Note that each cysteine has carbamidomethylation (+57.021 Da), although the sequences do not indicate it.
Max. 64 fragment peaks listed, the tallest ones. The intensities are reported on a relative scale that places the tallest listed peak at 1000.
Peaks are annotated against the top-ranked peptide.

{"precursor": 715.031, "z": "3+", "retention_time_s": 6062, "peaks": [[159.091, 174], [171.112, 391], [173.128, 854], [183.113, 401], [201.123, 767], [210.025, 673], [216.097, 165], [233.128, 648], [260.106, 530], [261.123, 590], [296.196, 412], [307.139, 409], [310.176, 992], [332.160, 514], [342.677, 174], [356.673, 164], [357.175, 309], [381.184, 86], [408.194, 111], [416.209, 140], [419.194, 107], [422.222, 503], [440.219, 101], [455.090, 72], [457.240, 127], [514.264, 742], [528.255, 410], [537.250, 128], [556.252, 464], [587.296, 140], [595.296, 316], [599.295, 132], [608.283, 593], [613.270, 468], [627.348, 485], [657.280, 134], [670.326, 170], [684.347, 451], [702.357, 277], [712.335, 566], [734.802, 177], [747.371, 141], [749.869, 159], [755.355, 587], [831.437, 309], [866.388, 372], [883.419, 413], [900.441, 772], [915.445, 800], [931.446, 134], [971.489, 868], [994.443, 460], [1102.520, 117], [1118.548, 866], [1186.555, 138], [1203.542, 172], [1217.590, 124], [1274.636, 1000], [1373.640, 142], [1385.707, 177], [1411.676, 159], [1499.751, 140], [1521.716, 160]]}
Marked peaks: 171.112 [internal LG] | 173.128 [a2] | 183.113 [b2-H2O] | 201.123 [b2] | 216.097 [internal AGS] | 233.128 [internal PY-CO] | 261.123 [internal PY] | 296.196 [b3-H2O] | 310.176 [y2] | 332.160 [internal PYA] | 381.184 [internal SHGV] | 419.194 [internal PYAS] | 422.222 [y7++] | 440.219 [y3-NH3] | 457.240 [y3] | 514.264 [y4] | 556.252 [internal PYASH] | 613.270 [internal PYASHG] | 627.348 [y5] | 749.869 [y14++] | 883.419 [y8-NH3] | 900.441 [y8] | 915.445 [y17++] | 971.489 [y9] | 1118.548 [y10] | 1274.636 [y12] | 1411.676 [y13]
Plausible peptides: {"LSLPYASHGVFAGSELGFYK": "99%"}
Formula: C102H147N23O28
Explained intensity: 60%
Bond coverage: 13 of 19
Stretches of unproven order: L1-S2, P4-A6, G9-V10, S14-E15, Y19-K20

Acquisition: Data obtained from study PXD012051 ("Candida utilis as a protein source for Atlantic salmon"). organism=Salmo salar. Conditions of this sample: material: blood plasma. Protease used: trypsin. Acquired on Q Exactive.